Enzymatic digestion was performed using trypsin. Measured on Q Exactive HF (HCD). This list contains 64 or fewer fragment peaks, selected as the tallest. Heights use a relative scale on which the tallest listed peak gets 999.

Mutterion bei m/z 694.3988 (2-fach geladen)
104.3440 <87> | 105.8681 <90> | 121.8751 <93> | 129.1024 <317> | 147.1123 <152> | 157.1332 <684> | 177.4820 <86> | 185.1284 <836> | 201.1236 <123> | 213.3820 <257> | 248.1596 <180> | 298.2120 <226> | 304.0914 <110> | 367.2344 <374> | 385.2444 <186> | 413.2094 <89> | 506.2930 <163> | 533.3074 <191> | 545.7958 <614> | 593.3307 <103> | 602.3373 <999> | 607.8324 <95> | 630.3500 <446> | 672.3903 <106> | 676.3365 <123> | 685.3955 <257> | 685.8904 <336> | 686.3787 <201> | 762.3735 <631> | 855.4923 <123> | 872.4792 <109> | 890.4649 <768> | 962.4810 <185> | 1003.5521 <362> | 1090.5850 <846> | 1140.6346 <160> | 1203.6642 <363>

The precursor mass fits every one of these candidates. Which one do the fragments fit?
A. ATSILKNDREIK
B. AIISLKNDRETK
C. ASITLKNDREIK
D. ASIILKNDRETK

Candidate B. Matched fragment ions of the b and y series: 1 for A, 15 for B, 1 for C and 10 for D.

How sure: firm, 99%
Peak annotations:
y1-H2O: 129.10
y1: 147.11
a2: 157.13
b2: 185.13
internal-IS: 201.12
y2: 248.16
b3: 298.21
b4-H2O: 367.23
b4: 385.24
y4: 533.31
y9++: 545.80
y10-H2O++: 593.33
y10++: 602.34
precursor-H2O++: 685.40
precursor-NH3++: 685.89
y6: 762.37
b8: 855.49
y7: 890.46
y8: 1003.55
y9: 1090.59
b10: 1140.63
y10: 1203.66